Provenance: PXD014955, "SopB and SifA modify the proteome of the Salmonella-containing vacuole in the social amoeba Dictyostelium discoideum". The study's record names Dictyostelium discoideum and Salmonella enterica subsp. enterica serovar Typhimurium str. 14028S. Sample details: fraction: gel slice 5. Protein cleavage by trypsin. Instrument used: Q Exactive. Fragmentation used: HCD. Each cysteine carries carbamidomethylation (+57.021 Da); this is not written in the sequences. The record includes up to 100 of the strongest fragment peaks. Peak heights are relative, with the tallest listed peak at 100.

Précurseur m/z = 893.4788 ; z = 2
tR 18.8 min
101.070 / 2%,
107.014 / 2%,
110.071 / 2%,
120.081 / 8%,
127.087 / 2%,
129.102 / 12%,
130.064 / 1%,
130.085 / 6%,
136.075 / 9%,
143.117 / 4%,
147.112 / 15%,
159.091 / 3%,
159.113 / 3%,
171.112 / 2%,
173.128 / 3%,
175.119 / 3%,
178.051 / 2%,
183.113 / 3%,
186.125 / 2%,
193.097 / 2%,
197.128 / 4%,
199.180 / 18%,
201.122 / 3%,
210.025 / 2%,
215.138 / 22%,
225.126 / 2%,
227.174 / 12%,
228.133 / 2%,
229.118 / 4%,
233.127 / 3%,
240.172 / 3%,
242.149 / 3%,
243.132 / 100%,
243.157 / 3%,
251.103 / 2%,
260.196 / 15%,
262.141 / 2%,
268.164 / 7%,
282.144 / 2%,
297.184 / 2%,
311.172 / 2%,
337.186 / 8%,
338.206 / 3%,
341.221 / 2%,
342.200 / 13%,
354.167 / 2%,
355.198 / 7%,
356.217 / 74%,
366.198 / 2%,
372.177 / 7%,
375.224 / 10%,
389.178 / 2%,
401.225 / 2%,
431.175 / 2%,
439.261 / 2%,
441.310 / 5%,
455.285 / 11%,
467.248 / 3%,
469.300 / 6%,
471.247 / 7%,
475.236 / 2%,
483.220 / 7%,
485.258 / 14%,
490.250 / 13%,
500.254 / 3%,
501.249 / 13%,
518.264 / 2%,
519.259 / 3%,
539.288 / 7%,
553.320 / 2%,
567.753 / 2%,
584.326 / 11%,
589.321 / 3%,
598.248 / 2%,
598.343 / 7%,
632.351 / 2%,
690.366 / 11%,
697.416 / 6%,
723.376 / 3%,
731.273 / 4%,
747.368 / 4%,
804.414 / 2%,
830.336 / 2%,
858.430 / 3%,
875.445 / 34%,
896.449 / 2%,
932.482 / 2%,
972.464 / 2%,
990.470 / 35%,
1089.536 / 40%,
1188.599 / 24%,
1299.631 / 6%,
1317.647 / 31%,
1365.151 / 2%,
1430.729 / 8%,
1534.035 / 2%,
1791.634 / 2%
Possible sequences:
1. LELIEVVDGQTVDDIK (prob. 99%)
Modified residues: none
Monoisotopic mass: 1784.9408 Da
Precursor error: +1.3 ppm
Bond coverage: 13 of 15
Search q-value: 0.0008
Protein match: Probable succinyl-CoA:3-ketoacid coenzyme A transferase, mitochondrial (oxct1, Q54JD9)
Location: 473-488
Fragment ions: y1 at 147.11, y2 at 260.20, y3 at 375.22, y4 at 490.25, y5 at 589.32, y6 at 690.37, y8 at 875.45, y9 at 990.47, y10 at 1089.54, y11 at 1188.60, y12 at 1317.65, y13 at 1430.73, b2 at 243.13, b3 at 356.22, b4 at 469.30, b5 at 598.34, b6 at 697.42, y1-H2O at 129.10, y1-NH3 at 130.09, y9-H2O at 972.46, y12-H2O at 1299.63, b2-H2O at 225.13, b3-H2O at 338.21, a2 at 215.14, int. TV-CO at 173.13, int. TV-H2O at 183.11, int. LI-CO at 199.18, int. TV at 201.12, int. LI at 227.17, int. EV at 229.12, int. IEV at 342.20, int. TVDD at 431.18, int. LIEV at 455.29, int. ELIE at 485.26, imm(Q) at 101.07